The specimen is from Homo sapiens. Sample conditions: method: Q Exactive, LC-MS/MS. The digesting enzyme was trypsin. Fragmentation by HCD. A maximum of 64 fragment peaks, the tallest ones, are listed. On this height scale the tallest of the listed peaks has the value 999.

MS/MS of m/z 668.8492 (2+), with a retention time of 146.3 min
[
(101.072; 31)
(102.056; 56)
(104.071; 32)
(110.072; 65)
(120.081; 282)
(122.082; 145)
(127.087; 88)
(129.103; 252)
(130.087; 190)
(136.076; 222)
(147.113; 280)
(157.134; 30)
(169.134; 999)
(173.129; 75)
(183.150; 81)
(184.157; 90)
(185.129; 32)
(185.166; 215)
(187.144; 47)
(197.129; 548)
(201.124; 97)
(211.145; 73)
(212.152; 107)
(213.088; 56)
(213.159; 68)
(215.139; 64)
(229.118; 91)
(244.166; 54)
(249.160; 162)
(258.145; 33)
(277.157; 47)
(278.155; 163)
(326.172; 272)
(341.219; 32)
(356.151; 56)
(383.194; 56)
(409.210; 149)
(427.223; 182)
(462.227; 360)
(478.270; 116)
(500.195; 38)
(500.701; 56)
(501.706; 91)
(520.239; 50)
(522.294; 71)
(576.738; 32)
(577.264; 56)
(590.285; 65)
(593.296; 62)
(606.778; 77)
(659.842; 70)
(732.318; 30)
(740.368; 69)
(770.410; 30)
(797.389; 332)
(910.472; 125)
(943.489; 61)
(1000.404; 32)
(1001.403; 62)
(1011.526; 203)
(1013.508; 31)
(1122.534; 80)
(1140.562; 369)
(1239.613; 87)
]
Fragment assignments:
ion	m/z
E immonium	102.056
F immonium	120.081
y1-H2O	129.103
y1-NH3	130.087
y1	147.113
a2	169.134
int. SI-CO	173.129
int. TI-CO	187.144
b2	197.129
int. SI	201.124
int. TI	215.139
int. VE	229.118
y2	278.155
b3	326.172
b4-H2O	409.210
b4	427.223
y4	478.270
b5-H2O	522.294
y5	593.296
p-H2O^2	659.842
y6	740.368
y7	797.389
y8	910.472
y9	1011.526
y10	1140.562
Interpretation: PVETIGFDSIMK, 0.99
Modified residues: none | Calculated monoisotopic mass: 1335.6744 Da | Precursor mass error: +7.0 ppm | Protein: Tubulin-specific chaperone E (TBCE, Q15813) | Location: 110-121 | Observed mass: 1335.684 Da | Residues whose order the peaks leave open: P1-V2, S9-I10